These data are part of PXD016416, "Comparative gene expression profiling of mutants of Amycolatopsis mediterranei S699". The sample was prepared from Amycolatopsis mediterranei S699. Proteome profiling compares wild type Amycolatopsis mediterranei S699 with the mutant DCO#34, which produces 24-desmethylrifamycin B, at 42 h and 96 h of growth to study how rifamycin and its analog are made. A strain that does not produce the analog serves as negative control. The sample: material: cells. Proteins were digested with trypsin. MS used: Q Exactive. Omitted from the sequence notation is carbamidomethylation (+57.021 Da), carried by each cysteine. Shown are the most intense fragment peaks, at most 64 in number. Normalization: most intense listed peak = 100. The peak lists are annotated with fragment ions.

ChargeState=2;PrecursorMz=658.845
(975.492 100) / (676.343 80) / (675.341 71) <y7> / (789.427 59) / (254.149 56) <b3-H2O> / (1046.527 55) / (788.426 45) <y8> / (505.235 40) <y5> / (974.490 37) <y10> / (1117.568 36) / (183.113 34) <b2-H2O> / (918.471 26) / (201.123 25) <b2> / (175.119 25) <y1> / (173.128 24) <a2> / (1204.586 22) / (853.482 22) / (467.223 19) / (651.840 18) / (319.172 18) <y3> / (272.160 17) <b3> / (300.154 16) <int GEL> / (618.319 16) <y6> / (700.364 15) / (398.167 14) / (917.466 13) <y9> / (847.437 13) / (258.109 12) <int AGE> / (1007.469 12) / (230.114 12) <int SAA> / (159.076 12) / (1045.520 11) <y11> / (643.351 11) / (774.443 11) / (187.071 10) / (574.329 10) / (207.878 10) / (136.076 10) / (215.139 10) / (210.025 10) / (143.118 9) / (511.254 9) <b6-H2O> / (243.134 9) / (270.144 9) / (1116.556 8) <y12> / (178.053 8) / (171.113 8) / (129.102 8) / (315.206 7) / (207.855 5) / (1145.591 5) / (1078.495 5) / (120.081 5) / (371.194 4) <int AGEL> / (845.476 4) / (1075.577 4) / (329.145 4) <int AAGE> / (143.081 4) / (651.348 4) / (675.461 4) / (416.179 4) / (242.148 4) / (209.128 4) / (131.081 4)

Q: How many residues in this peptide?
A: Number of residues: 14.

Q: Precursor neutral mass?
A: It is 1315.675 Da, since (m/z − 1.00728) × 2 gives that value.

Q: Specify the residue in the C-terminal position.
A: Arginine, written R.

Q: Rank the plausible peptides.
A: LSAAGELGLGEGSR (prob. 99%)

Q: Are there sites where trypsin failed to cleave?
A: None were missed.